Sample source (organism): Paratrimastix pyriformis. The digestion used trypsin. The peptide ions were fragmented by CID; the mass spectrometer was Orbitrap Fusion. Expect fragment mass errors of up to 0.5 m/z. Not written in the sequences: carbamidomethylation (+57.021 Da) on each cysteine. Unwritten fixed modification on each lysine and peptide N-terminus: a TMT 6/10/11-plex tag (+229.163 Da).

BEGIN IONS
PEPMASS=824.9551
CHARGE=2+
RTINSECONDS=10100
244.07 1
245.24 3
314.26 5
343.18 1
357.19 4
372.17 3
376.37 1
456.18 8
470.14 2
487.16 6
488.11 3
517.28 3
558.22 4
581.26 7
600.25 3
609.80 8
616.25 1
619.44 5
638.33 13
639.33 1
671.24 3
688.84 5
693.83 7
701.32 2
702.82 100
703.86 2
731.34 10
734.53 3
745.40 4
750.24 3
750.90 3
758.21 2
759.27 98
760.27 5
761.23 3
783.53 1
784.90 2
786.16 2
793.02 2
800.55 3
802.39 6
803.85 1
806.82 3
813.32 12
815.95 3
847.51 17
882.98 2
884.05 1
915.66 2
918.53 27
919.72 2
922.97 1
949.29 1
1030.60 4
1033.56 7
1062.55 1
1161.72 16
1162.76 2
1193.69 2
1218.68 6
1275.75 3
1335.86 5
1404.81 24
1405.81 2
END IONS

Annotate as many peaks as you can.
245.24 -> y2 +IL | 731.34 -> y7 | 802.39 -> y8 +A | 1030.60 -> y10 +DL | 1193.69 -> y11 +Y | 619.44 -> b3 +LIY | 734.53 -> b4 +D | 847.51 -> b5 +L | 918.53 -> b6 +A | 1033.56 -> b7 +D | 1161.72 -> b8 +Q | 1218.68 -> b9 +G | 1275.75 -> b10 +G | 1404.81 -> b11 +E | 815.95 -> parent-H2O++ | 919.72 -> b6 iso1 | 1162.76 -> b8 iso1 | 1405.81 -> b11 iso1

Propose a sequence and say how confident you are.
LIYDLADQGGEIL
Conf.: near certain

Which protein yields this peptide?
Histidine ammonia-lyase (PAPYR_117, A0ABQ8UWS1), residues 649 to 661.

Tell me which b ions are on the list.
b3, b4, b5, b6, b7, b8, b9, b10 and b11.

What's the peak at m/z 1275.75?
You are looking at b10 at m/z 1275.75, which corresponds to the first 10 residues (LIYDLADQGG), charge 1+.

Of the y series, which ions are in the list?
y2, y7, y8, y10 and y11.